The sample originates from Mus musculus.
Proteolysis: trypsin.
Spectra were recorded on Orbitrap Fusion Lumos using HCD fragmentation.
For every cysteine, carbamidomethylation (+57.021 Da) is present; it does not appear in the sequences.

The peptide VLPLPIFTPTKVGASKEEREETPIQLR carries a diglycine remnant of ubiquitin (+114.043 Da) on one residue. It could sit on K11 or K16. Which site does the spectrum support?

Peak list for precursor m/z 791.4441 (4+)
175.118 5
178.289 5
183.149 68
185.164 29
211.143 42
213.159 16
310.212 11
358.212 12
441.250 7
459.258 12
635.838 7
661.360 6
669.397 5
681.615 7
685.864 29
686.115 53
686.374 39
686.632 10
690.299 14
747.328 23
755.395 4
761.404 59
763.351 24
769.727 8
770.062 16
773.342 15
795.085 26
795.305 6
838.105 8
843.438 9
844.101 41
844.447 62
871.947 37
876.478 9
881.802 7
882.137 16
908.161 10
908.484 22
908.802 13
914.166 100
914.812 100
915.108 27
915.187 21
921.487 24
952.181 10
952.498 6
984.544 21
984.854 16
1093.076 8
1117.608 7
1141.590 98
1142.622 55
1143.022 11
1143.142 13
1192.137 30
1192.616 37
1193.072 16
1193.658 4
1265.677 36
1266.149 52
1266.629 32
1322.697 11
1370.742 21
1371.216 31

It sits on K11: VLPLPIFTPTK(gg)VGASKEEREETPIQLR. It is K11, and not K16, that fits y14++ at 843.438, y15++ at 871.947 and y16++ at 921.487.

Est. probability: 99%
Annotated peaks: {"175.12": "y1+", "185.16": "a2+", "213.16": "b2+", "310.21": "b3+", "358.21": "PIF internal", "459.26": "PIFT internal", "635.84": "y10++", "669.40": "PLPIFT internal", "755.40": "y12-H2O++", "761.40": "y19+++", "795.09": "y20+++", "843.44": "y14++", "844.10": "y21+++", "871.95": "y15++", "881.80": "y22+++", "882.14": "y22+++ M+1", "914.17": "y23+++", "921.49": "y16++", "1093.08": "y18++", "1141.59": "y19++", "1192.14": "y20++", "1265.68": "y21++", "1370.74": "y23++"}